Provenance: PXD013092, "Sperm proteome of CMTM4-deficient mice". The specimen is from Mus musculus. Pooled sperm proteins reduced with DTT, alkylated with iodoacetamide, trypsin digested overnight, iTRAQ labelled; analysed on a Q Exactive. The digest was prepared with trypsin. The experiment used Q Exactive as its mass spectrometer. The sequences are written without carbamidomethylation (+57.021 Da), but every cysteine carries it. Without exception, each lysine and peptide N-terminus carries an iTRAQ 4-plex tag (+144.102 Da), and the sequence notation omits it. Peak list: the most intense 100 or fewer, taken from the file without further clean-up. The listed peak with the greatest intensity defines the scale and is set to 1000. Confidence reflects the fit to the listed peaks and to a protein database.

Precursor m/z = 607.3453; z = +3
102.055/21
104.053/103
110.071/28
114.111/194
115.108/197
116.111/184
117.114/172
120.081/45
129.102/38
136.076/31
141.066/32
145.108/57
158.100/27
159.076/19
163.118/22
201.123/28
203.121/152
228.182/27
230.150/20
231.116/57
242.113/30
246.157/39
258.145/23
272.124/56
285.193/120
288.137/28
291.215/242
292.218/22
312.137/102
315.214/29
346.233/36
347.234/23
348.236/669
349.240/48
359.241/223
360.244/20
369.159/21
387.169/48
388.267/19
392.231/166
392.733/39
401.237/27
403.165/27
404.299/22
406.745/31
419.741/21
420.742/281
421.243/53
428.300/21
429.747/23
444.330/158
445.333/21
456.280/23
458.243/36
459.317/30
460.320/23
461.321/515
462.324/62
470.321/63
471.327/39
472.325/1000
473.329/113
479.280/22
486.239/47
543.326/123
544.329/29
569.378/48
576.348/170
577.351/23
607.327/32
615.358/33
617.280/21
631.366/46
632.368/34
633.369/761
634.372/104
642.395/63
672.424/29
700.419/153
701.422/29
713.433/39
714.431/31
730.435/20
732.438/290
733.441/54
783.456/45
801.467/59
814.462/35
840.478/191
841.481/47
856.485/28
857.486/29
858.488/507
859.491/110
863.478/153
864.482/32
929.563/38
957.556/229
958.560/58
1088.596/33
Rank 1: TLLPMTGVMVGDIGK
Conf.: 99%
Molecular formula: C75[13C]6H142N18[15N]2O22S2 | Matched intensity: 79% | Cleavages seen: 14 of 14 | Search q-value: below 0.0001 | Protein match: Peroxisomal acyl-coenzyme A oxidase 3 (Acox3, Q9EPL9) | Protein positions: 235-249 | Neutral mass: 1819.014 Da | Order not fixed by the main ion series: none
Ions assigned:
- y1 +K, 291.215
- y2 +G, 348.236
- y3 +I, 461.321
- y4 +D, 576.348
- y5 +G, 633.369
- y6 +V, 732.438
- y7 +M, 863.478
- b1 +T, 246.157
- b2 +L, 359.241
- b3 +L, 472.325
- b4 +P, 569.378
- b5 +M, 700.419
- b6 +T, 801.467
- b7 +G, 858.488
- b8 +V, 957.556
- b9 +M, 1088.596
- y5-H2O, 615.358
- b6-H2O, 783.456
- b7-H2O, 840.478
- a3, 444.330
- a5, 672.424
- a8, 929.563
- int TG-H2O, 141.066
- int TG, 159.076
- int VM-CO, 203.121
- int VM, 231.116
- int TGV, 258.145
- int VGD, 272.124
- int GVM, 288.137
- int PMTG, 387.169
- int MVGD, 403.165
- int PMTGV, 486.239
- int PMTGVM, 617.280
- imm. M, 104.053
- tag ion, 145.108
- reporter ion, 114.111
- reporter ion, 115.108
- reporter ion, 116.111
- reporter ion, 117.114
- y1 iso1, 292.218
- y2 iso1, 349.240
- b2 iso1, 360.244
- a3 iso1, 445.333
- y3 iso1, 462.324
- b3 iso1, 473.329
- y4 iso1, 577.351
- y5 iso1, 634.372
- b5 iso1, 701.422
- y6 iso1, 733.441
- b7-H2O iso1, 841.481
- b7 iso1, 859.491
- y7 iso1, 864.482
- b8 iso1, 958.560